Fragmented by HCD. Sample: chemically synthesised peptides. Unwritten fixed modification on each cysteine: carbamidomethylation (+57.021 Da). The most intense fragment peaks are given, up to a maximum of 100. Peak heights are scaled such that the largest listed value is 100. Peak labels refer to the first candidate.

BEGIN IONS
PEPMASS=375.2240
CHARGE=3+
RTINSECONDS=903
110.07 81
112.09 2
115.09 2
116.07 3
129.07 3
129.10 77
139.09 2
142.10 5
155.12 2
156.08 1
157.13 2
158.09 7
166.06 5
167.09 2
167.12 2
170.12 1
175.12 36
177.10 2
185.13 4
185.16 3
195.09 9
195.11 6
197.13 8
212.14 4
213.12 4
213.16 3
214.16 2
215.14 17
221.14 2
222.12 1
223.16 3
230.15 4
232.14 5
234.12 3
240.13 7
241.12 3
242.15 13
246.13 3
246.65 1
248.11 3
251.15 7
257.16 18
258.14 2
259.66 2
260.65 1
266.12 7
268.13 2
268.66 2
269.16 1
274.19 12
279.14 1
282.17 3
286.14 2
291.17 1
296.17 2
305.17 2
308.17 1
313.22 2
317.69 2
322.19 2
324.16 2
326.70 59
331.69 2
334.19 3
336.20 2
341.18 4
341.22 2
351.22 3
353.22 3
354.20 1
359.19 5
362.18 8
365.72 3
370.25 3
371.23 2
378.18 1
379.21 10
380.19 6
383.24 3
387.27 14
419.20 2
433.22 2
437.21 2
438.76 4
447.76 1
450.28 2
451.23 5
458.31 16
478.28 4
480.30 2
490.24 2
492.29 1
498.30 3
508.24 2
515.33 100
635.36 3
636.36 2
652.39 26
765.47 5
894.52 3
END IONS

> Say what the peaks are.
175.12 y1 +R
274.19 y2 +V
387.27 y3 +I
458.31 y4 +A
515.33 y5 +G
652.39 y6 +H
326.70 y6 2+
765.47 y7 +I
383.24 y7 2+
894.52 y8 +E
447.76 y8 2+
230.15 b2 +TK
359.19 b3 +E
158.09 y1-NH3
257.16 y2-NH3
370.25 y3-NH3
498.30 y5-NH3
635.36 y6-NH3
438.76 y8-H2O 2+
212.14 b2-H2O
213.12 b2-NH3
341.18 b3-H2O
296.17 b5-H2O 2+
129.07 int GA
157.13 int AI-CO
167.09 int HG-CO
185.13 int AI
185.16 int IV-CO
195.09 int HG
213.16 int IV
223.16 int IH-CO
240.13 int KE-H2O
242.15 int GAI
251.15 int IH
258.14 int KE
266.12 int HGA
308.17 int IHG
341.22 int GAIV
353.22 int KEI-H2O
362.18 int EIH-H2O
371.23 int KEI
379.21 int IHGA
380.19 int EIH
437.21 int EIHG
110.07 imm H
112.09 imm R-NH3

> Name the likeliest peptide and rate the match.
TKEIHGAIVR
Est. probability: 0.98
Other possibilities: n/a

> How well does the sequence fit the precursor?
Referenced to the computed m/z of 375.2243, the error is -0.7 ppm.

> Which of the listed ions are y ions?
y1, y2, y3, y4, y5, y6, y7 and y8.

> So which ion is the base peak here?
The m/z 515.33 peak is y5, meaning the last 5 residues (GAIVR), charge 1+.